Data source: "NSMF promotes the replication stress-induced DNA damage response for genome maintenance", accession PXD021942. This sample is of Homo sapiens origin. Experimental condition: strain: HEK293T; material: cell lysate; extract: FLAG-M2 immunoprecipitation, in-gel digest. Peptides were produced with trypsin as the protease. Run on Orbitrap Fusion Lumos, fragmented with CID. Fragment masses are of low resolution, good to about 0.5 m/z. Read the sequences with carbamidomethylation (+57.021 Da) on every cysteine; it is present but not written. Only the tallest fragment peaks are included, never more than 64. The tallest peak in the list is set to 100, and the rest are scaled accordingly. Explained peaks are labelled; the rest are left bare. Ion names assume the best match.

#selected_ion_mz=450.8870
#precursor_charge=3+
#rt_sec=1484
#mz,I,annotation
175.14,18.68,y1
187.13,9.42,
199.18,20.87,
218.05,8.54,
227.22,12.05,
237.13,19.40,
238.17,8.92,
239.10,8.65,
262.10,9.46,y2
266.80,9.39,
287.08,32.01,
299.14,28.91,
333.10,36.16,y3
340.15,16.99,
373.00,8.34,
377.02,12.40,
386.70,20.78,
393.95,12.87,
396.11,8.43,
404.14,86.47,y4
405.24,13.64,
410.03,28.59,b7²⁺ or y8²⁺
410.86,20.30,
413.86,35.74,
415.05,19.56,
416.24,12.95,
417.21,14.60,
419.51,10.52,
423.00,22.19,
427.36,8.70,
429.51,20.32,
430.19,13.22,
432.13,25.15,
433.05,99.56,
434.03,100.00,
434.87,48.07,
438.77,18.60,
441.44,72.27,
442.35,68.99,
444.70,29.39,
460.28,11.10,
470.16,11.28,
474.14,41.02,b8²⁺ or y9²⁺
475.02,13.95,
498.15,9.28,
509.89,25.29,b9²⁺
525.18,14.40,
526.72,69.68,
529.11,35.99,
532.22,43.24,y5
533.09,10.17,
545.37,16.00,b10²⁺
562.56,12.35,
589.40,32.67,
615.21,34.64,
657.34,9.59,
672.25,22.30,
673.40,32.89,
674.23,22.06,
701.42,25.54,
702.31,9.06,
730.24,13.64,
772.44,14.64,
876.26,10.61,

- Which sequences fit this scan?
  1. RM[Oxidation]TQSQAQAASR	near certain, 98%

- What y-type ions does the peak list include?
  y1, y2, y3, y4 and y5.

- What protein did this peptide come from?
  Chromobox protein homolog 2 (CBX2, Q14781), residues 262 to 273.